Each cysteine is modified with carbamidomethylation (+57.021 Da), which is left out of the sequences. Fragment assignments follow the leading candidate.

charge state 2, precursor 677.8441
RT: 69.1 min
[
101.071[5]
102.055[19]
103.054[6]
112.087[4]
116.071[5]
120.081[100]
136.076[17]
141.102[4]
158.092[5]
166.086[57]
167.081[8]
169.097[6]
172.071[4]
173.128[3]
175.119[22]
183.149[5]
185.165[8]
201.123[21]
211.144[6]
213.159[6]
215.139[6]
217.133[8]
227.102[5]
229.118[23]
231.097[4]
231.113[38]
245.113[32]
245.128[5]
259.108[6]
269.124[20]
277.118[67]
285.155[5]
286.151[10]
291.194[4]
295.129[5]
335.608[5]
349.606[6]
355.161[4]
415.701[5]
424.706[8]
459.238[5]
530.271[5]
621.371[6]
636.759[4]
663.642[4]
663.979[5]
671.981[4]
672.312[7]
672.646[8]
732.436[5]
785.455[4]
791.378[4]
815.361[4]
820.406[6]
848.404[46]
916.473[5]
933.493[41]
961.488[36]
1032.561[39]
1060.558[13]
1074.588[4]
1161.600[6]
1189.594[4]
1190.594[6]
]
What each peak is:
* 166.09 = y1 +F
* 295.13 = y2 +E
* 286.15 = b2 +ER
* 530.27 = b4 +PF
* 791.38 = b6 +FN
* 848.40 = b7 +G
* 424.71 = b7 2+
* 961.49 = b8 +L
* 1060.56 = b9 +V
* 1189.59 = b10 +E
* 277.12 = y2-H2O
* 269.12 = b2-NH3
* 415.70 = b7-H2O 2+
* 102.06 = a1
* 820.41 = a7
* 933.49 = a8
* 1032.56 = a9
* 1161.60 = a10
* 172.07 = NG internal
* 185.17 = LV-CO internal
* 201.12 = VE-CO internal
* 213.16 = LV internal
* 217.13 = PF-CO internal
* 229.12 = VE internal
* 245.13 = PF internal
* 285.16 = NGL internal
* 112.09 = immonium R-NH3
* 120.08 = immonium F
* 1190.59 = b10 isotope
Ranking:
  ERPFFNGLVEF - very high, 99%
Chemical formula: C65H91N15O17 | Precursor mass error: +1.4 ppm | Intensity explained: 68% | Cleavages seen: 7 of 10 | Taxon: Synechococcus elongatus | Measured neutral mass: 1353.674 Da | Termini: one end was not made by the enzyme

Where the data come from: Sample source (organism): Synechococcus elongatus PCC 7942 = FACHB-805. Recorded for this sample: strain: PCC 7942; material: isolated thylakoid membranes; genotype: wild type; medium: BG11; treatment: growth light (40 µmol photons m-2 s-1); time: 14 days. Cleavage enzyme: trypsin. Data acquired on Q Exactive.